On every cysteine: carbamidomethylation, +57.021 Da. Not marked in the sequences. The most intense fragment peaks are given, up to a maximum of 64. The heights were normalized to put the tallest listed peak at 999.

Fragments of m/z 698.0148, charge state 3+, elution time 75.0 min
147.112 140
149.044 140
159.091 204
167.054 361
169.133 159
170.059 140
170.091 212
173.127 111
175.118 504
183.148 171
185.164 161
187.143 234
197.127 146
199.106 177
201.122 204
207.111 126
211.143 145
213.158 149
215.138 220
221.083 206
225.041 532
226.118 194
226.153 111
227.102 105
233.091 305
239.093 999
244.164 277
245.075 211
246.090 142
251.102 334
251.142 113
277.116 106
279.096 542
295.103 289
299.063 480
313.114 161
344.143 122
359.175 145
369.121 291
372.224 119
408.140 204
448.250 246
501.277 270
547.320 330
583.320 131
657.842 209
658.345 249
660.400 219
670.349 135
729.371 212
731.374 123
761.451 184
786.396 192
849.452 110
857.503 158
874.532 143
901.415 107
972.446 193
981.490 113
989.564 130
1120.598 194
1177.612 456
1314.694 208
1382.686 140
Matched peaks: 175.118 [y1]; 448.250 [y4]; 547.320 [y5]; 660.400 [y6]; 761.451 [y7]; 874.532 [y8]; 989.564 [y9]; 1120.598 [y10]; 1177.612 [y11]; 1314.694 [y12]; 657.842 [y12++]; 279.096 [b2]; 408.140 [b3]; 972.446 [b9]; 372.224 [y7-H2O++]; 857.503 [y8-NH3]; 251.102 [a2]; 344.143 [int DEV]; 658.345 [y12++ iso1]
Peptide: YDEVASIHGMDITIVTTAR
P(correct): 99%
Formula: C90H146N24O31S
Precursor mass error: -3.9 ppm
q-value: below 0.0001
Neutral mass: 2091.023 Da
Residues the ladder does not order: Y1-D2, V4-I7, T16-A18

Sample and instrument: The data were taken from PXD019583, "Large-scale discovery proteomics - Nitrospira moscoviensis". Sample species: Nitrospira moscoviensis. The sample: run type: fraction series; strain: M-1; genome: NZ_CP011801.1; material: cells; medium: NOB mineral salts medium with nitrite; setting: membrane bioreactor, steady state; extract: soluble protein fraction, high pH reversed-phase fractionated; fraction: high pH fraction 6. Enzyme used for proteolysis: trypsin. Note that the instrument was Q Exactive.